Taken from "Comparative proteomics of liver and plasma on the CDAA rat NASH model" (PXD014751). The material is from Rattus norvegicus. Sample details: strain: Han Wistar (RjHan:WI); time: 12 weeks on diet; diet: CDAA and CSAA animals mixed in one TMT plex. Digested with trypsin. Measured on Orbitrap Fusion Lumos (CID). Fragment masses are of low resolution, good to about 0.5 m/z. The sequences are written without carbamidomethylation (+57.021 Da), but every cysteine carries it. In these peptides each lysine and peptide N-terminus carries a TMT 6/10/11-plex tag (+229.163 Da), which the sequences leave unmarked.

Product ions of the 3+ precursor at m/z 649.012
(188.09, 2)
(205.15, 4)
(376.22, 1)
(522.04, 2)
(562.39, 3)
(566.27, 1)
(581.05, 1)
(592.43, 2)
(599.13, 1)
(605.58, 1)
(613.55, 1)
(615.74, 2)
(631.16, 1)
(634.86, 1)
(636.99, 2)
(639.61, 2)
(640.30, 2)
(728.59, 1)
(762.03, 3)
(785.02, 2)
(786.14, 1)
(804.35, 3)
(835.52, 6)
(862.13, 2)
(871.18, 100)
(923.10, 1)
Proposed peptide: LIALSIDSVEDHFAW
Match confidence: 0.90
PTMs: only the fixed ones; Elemental formula: C88[13C]4H138N19[15N]O26; Theoretical neutral mass: 1944.0196 Da; Intensity explained: 80%; Backbone bonds with an ion: 4 of 14; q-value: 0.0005; Source protein: Peroxiredoxin-6 (Prdx6, O35244); Position in protein: 68-82; Organism: Rattus norvegicus; Order not fixed by the main ion series: L1-V9, E10-H12
Fragment ions: {"y1": 205.15, "y6": 804.35, "b12++": 762.03, "b13++": 835.52, "b14++": 871.18, "b9-H2O++": 562.39}